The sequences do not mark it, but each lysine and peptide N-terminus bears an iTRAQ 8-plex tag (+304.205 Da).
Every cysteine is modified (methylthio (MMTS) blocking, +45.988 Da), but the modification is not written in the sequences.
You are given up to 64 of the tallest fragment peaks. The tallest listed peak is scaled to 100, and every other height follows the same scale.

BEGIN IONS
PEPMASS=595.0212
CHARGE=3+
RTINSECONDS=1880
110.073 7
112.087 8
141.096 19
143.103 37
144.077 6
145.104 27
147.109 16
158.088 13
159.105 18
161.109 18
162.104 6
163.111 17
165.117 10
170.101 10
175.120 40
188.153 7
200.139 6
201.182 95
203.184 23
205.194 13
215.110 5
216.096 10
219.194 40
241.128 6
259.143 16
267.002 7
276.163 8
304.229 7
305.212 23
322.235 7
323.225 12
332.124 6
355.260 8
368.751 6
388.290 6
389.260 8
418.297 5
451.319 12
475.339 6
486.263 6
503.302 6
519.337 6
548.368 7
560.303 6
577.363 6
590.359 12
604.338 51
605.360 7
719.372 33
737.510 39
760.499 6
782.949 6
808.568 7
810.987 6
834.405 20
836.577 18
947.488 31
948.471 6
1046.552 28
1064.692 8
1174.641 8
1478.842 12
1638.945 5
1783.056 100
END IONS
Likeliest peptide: KVIDDTNITR 99%
Modified residues: only the fixed ones
Calculated mass: 1782.0461 Da
Precursor error: -2.4 ppm
Share of listed intensity explained: 44%
Source protein: Keratin, type I cytoskeletal 18 (KRT18, P05783)
Organism: Homo sapiens
Residues whose order the peaks leave open: N7-I8
Peak labels:
* 112.087 = immonium R-NH3
* 175.120 = y1
* 259.143 = y2-NH3
* 276.163 = y2
* 305.212 = whole tag
* 475.339 = b3++
* 486.263 = y4-NH3
* 503.302 = y4
* 590.359 = b5++
* 604.338 = y5
* 719.372 = y6
* 737.510 = b1
* 834.405 = y7
* 836.577 = b2
* 947.488 = y8
* 1046.552 = y9
* 1064.692 = b4
* 1783.056 = precursor

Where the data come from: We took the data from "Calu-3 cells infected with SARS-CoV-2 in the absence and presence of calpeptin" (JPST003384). Source organism: Homo sapiens. The digesting enzyme was trypsin. For these measurements the instrument was TripleTOF 5600.